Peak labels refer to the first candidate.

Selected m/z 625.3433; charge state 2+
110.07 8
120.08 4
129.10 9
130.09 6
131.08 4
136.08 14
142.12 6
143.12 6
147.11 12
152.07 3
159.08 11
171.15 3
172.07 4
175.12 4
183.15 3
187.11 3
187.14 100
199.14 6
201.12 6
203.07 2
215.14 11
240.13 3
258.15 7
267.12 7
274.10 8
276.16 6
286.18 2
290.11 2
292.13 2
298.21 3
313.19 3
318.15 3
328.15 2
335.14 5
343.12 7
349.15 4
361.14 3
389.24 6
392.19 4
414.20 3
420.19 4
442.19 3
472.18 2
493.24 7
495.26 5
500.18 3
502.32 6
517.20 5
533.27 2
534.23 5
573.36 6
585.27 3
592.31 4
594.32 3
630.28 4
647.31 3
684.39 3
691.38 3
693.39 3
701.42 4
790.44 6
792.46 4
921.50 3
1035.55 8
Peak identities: 147.11 y1 +K, 276.16 y2 +E, 389.24 y3 +I, 502.32 y4 +L, 573.36 y5 +A, 701.42 y6 +Q, 921.50 y8 +GY, 1035.55 y9 +N, 215.14 b2 +TI, 129.10 y1-H2O, 130.09 y1-NH3, 258.15 y2-H2O, 684.39 y6-NH3, 187.14 a2, 172.07 int NG, 292.13 int YQ, 298.21 int ALI, 313.19 int QAL, 335.14 int NGY, 349.15 int GYQ, 420.19 int GYQA, 136.08 immonium Y
Leading candidate: TINGYQALIEK (prob. 99%)
Calculated monoisotopic mass: 1248.6714 Da
Share of listed intensity explained: 56%
Cleavages seen: 8 of 10
Observed mass: 1248.672 Da
Residues the ladder does not order: T1-I2, G4-Y5

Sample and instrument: Organisms in this study: Spodoptera frugiperda and Trichoplusia ni. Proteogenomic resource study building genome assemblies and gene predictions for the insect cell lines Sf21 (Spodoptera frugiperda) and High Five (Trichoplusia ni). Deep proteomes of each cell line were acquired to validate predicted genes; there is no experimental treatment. Protease used: trypsin. Fragment m/z values are singly charged equivalents where a charge could be assigned, and as recorded otherwise.